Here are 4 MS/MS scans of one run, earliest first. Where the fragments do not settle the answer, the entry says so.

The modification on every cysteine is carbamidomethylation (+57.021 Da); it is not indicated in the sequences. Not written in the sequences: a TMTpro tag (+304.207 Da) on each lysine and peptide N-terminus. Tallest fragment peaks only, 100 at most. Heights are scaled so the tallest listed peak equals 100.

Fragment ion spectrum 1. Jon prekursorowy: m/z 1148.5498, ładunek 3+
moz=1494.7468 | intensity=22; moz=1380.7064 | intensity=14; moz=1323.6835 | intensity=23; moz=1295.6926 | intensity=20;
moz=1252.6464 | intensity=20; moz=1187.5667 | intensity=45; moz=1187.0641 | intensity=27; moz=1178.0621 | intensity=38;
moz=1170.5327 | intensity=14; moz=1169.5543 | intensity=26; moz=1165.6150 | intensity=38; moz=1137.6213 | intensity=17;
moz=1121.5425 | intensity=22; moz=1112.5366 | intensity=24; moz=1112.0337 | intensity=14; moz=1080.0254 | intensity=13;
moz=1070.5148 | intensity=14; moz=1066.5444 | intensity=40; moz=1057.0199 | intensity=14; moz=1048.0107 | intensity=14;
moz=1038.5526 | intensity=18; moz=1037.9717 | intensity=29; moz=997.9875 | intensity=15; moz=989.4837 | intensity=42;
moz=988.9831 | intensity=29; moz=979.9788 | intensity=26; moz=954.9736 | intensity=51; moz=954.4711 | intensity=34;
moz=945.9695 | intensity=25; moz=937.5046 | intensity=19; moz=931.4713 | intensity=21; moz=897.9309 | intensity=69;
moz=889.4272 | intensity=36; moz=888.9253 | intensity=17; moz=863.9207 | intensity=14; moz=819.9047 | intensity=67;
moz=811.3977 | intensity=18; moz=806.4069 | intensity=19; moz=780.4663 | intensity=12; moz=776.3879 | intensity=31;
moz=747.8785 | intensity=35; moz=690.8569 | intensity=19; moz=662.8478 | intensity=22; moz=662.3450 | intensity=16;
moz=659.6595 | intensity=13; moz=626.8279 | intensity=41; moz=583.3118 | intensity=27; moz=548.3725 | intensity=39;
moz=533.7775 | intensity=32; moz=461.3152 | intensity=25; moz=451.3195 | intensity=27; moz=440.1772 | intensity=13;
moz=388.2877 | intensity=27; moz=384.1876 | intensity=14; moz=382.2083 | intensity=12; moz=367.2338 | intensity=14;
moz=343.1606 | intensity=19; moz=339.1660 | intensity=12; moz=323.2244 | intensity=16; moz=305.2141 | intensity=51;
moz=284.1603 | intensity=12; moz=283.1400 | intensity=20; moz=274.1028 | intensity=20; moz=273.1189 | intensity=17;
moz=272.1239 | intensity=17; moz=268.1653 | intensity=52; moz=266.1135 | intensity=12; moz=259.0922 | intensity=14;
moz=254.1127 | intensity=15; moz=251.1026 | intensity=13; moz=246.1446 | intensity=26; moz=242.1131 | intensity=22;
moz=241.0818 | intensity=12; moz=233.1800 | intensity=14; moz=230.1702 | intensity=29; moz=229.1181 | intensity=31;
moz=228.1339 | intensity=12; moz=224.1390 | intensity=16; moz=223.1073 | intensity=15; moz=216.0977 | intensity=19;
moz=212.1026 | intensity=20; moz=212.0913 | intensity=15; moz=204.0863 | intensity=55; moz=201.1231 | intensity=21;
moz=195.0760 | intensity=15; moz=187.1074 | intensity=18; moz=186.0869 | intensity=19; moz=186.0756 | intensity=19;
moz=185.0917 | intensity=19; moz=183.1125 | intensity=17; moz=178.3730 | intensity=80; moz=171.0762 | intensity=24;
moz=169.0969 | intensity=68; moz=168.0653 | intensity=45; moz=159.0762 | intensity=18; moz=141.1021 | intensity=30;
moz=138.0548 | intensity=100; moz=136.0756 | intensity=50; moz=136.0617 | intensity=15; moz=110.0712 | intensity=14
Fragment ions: 246.1446 is y2, 461.3152 is b1, 937.5046 is b5, 1066.5444 is b6, 533.7775 is b6++, 1165.6150 is b7, 583.3118 is b7++, 1252.6464 is b8, 626.8279 is b8++, 1323.6835 is b9, 662.3450 is b9++, 1380.7064 is b10, 690.8569 is b10++, 1494.7468 is b11, 747.8785 is b11++, 776.3879 is b12++, 819.9047 is b13++, 228.1339 is y2-H2O, 229.1181 is y2-NH3, 811.3977 is b13-NH3++, 897.9309 is b15-H3PO4++, 954.4711 is b16-H3PO4++, 997.9875 is b17-H3PO4++, 1037.9717 is b17-H2O++, 1187.0641 is b20-H3PO4++, 1038.5526 is a6, 1137.6213 is a7, 1295.6926 is a9, 216.0977 is SAG internal, 268.1653 is PAV internal, 273.1189 is SAN internal, 283.1400 is NPA internal, 367.2338 is PAVV internal, 382.2083 is NPAV internal, 384.1876 is TNPA internal, 136.0756 is imm(Y), 305.2141 is whole tag, 662.8478 is b9++ iso1, 954.9736 is b16-H3PO4++ iso1, 1187.5667 is b20-H3PO4++ iso1
Proposed peptide: RSPYEEVSAGNGSSS(+79.97)LSYTNPAVVTTSANL with an M+1 precursor
Match probability: 0.60
Not ruled out: RSPYEEVSAGNGSS(+79.97)SLSYTNPAVVTTSANL with an M+1 precursor - 0.35

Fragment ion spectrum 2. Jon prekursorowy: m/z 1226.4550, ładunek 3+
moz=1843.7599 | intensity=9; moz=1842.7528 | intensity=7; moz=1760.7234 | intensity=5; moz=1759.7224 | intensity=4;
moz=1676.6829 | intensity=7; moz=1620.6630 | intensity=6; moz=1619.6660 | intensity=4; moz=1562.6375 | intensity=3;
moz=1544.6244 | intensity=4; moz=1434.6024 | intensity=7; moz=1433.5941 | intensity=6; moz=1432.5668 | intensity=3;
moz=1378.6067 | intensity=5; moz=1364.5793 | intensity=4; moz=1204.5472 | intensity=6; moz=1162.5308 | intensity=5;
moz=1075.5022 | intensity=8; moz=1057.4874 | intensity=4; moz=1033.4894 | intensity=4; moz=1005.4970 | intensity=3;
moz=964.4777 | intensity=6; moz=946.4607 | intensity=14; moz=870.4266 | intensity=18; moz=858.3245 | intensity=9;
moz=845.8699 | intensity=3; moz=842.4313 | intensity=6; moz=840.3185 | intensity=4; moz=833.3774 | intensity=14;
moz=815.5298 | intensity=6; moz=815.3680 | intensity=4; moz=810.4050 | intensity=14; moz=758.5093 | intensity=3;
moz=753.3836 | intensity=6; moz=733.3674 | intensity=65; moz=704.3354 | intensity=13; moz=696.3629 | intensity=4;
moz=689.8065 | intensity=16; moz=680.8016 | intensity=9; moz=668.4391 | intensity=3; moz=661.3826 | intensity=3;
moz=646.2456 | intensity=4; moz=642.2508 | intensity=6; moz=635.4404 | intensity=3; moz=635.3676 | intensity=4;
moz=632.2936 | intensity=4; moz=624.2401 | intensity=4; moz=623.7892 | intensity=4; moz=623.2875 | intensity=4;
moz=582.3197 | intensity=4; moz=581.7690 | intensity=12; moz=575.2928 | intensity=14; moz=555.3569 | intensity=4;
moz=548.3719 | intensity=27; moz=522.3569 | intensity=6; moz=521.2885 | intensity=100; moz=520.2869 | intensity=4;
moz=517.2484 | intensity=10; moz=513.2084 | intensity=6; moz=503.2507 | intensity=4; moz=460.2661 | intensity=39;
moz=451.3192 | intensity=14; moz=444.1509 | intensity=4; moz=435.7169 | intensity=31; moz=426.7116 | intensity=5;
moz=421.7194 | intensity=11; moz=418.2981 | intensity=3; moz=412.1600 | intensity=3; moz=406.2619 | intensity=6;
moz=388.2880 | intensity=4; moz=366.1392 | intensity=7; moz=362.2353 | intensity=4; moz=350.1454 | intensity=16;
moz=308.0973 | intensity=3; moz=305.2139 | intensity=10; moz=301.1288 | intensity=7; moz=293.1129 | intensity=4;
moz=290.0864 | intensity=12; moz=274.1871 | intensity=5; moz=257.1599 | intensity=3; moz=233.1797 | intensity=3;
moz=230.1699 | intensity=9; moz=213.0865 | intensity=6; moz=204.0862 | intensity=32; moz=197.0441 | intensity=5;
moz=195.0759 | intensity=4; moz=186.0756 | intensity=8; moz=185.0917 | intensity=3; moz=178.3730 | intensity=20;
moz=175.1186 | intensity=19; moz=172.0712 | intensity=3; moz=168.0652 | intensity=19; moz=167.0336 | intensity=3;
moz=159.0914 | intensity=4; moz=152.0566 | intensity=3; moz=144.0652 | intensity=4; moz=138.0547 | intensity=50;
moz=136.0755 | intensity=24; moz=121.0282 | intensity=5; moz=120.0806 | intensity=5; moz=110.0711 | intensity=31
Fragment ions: 175.1186 is y1, 274.1871 is y2, 460.2661 is y3, 575.2928 is y4, 704.3354 is y5, 833.3774 is y6, 946.4607 is y7, 1075.5022 is y8, 1204.5472 is y9, 1364.5793 is y10, 406.2619 is b1, 521.2885 is b2, 733.3674 is b4, 870.4266 is b5, 435.7169 is b5++, 1033.4894 is b6, 517.2484 is b6++, 1162.5308 is b7, 581.7690 is b7++, 632.2936 is b8++, 1378.6067 is b9, 689.8065 is b9++, 257.1599 is y2-NH3, 815.3680 is y6-H2O, 1057.4874 is y8-H2O, 1433.5941 is y11-H3PO4, 1562.6375 is y12-H3PO4, 1619.6660 is y13-H3PO4, 1676.6829 is y14-H3PO4, 426.7116 is b5-H2O++, 623.2875 is b8-H2O++, 680.8016 is b9-H2O++, 842.4313 is a5, 1005.4970 is a6, 185.0917 is DP-CO internal, 213.0865 is DP internal, 293.1129 is YE internal, 301.1288 is HY internal, 350.1454 is PDH internal, 513.2084 is PDHY internal, 642.2508 is PDHYE internal, 110.0711 is imm(H), 136.0755 is imm(Y), 159.0914 is imm(W), 305.2139 is whole tag, 623.7892 is b8-H2O++ iso1, 1434.6024 is y11-H3PO4 iso1, 1620.6630 is y13-H3PO4 iso1
Proposed peptide: TDPDHYETDY(+79.97)T(+79.97)TGGES(+79.97)CEELEEDWVR
Match probability: 0.40
Not ruled out: TDPDHYETDY(+79.97)TT(+79.97)GGES(+79.97)CEELEEDWVR - 0.35; TDPDHYETDYT(+79.97)T(+79.97)GGES(+79.97)CEELEEDWVR - 0.20

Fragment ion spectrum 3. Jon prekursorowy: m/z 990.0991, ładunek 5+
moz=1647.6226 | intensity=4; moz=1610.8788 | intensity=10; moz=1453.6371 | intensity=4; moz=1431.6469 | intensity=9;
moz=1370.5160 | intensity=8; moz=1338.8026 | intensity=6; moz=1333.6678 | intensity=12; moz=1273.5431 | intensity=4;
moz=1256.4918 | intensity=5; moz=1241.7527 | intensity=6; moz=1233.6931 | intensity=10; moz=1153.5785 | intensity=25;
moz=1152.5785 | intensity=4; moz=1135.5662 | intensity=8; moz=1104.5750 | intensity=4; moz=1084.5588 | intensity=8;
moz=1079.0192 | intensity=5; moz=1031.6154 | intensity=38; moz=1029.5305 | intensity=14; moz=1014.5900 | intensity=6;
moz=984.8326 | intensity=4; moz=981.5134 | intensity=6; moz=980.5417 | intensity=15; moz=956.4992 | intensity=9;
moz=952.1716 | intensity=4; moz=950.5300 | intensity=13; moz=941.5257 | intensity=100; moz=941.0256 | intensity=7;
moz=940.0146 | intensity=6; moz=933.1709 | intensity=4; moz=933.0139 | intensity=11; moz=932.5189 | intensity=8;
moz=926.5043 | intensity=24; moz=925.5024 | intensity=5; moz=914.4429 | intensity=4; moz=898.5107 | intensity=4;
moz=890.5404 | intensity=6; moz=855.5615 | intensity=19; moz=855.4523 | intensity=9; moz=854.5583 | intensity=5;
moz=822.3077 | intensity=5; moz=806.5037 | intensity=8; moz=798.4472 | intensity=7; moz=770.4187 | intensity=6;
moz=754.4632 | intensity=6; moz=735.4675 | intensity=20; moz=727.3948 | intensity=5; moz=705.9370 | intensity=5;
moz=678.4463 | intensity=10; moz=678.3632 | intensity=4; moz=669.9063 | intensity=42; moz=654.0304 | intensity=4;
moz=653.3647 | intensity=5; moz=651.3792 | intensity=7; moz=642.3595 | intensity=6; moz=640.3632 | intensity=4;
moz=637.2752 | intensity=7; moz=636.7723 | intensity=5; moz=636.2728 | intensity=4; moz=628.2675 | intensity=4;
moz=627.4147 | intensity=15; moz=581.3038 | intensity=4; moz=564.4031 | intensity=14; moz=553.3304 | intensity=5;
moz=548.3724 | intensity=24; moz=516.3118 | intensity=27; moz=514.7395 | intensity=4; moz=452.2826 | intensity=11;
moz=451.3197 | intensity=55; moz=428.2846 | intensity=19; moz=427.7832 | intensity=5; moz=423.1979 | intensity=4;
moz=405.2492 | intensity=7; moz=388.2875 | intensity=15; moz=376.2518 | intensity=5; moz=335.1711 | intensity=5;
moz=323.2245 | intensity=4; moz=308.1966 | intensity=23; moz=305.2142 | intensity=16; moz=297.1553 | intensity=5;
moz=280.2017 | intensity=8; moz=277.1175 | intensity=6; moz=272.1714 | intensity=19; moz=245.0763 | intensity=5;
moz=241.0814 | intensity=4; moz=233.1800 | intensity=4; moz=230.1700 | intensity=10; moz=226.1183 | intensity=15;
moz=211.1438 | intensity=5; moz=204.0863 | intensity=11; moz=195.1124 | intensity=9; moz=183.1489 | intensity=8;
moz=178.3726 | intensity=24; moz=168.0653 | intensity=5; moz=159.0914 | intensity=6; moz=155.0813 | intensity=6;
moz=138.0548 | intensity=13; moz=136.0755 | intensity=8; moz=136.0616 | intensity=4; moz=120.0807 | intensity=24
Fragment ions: 451.3197 is y1, 564.4031 is y2, 678.4463 is y3, 735.4675 is y4, 806.5037 is y5, 1031.6154 is y8, 516.3118 is y8++, 1241.7527 is y10, 1338.8026 is y11, 669.9063 is y11++, 452.2826 is b1, 553.3304 is b2, 640.3632 is b3, 727.3948 is b4, 855.4523 is b5, 956.4992 is b6, 1084.5588 is b7, 1014.5900 is y8-NH3, 1153.5785 is b8-H3PO4, 1431.6469 is b10-H3PO4, 1029.5305 is b13-H3PO4++, 226.1183 is PGA internal, 297.1553 is PGAA internal, 308.1966 is PPL internal, 405.2492 is PPLP internal, 627.4147 is PPK internal, 120.0807 is imm(F), 305.2142 is whole tag
Proposed peptide: FTSSQTQS(+79.97)PT(+79.97)PPKPPS(+79.97)PSFELGLSNFPPLPGAAGNLK
Match probability: 0.60
Not ruled out: FTSSQTQS(+79.97)PT(+79.97)PPKPPSPSFELGLS(+79.97)NFPPLPGAAGNLK - 0.15; FTSSQTQS(+79.97)PT(+79.97)PPKPPSPS(+79.97)FELGLSNFPPLPGAAGNLK - 0.15

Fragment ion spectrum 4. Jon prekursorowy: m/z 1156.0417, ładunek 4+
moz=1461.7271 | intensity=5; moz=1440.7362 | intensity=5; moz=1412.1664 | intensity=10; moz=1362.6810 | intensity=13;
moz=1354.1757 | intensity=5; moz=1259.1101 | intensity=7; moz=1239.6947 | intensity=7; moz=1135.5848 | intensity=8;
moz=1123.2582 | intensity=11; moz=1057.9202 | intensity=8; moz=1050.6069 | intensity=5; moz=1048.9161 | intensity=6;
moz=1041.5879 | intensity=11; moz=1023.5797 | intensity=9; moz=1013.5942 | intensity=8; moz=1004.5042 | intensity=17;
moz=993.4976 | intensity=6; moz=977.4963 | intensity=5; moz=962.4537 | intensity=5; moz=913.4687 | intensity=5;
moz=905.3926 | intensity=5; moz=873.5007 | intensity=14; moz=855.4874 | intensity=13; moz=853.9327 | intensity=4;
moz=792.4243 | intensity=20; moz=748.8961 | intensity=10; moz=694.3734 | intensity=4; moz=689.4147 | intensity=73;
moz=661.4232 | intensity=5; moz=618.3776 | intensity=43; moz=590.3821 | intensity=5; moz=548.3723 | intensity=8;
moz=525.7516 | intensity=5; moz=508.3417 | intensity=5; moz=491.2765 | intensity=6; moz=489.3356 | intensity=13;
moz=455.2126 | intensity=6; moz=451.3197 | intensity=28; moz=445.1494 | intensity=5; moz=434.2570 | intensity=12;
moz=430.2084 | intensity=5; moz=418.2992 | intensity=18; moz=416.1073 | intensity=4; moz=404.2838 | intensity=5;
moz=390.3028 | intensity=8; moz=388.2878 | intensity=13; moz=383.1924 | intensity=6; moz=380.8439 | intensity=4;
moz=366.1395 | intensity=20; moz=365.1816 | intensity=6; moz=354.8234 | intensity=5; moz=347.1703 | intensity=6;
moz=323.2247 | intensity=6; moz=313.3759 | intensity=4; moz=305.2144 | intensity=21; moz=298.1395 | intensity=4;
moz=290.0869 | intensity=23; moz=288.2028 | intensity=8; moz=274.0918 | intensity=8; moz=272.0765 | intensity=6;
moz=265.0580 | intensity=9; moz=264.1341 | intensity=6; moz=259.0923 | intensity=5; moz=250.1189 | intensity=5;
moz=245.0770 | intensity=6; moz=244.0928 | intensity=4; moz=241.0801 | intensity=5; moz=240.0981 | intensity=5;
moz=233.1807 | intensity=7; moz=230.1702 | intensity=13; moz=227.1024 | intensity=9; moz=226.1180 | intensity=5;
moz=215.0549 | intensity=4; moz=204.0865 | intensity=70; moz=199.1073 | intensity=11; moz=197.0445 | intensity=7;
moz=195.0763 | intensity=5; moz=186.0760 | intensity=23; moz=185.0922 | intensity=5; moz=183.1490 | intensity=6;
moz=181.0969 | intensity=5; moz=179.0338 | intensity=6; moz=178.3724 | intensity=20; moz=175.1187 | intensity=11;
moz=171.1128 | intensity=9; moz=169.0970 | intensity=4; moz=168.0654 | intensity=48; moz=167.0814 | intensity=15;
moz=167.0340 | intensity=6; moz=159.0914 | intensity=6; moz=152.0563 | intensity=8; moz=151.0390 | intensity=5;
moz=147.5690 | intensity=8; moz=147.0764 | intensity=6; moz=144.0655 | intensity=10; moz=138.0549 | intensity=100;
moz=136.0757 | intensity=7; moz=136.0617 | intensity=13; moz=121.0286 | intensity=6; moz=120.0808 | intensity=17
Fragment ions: 175.1187 is y1, 288.2028 is y2, 792.4243 is y6, 1004.5042 is y8, 418.2992 is b1, 489.3356 is b2, 618.3776 is b3, 689.4147 is b4, 873.5007 is b6, 1041.5879 is b8, 1239.6947 is b10, 748.8961 is y13-H3PO4++, 855.4874 is b6-H2O, 1023.5797 is b8-H2O, 390.3028 is a1, 590.3821 is a3, 661.4232 is a4, 1013.5942 is a8, 298.1395 is EAP internal, 455.2126 is PLED internal, 120.0808 is imm(F), 305.2144 is whole tag
Proposed peptide: LAEAPSPAPTPS(+79.97)PTPLEDFGLQTSAS(+79.97)PGRLS(+79.97)PDFVEELR
Match probability: 0.30
Not ruled out: LAEAPSPAPTPSPT(+79.97)PLEDFGLQTSAS(+79.97)PGRLS(+79.97)PDFVEELR - 0.15; LAEAPSPAPTPS(+79.97)PT(+79.97)PLEDFGLQTSASPGRLS(+79.97)PDFVEELR - 0.10; LAEAPSPAPTPSPTPLEDFGLQTS(+79.97)AS(+79.97)PGRLS(+79.97)PDFVEELR - 0.05

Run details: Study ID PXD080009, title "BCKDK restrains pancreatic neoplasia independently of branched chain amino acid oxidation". organism=Mus musculus. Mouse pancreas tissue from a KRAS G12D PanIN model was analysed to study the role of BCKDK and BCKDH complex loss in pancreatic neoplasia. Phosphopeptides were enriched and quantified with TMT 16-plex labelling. Sample details: material: pancreas tissue; extract: phosphopeptide enrichment (Fe-NTA). The peptides come from proteins digested with trypsin. Data were collected with HCD fragmentation on Orbitrap Fusion Lumos.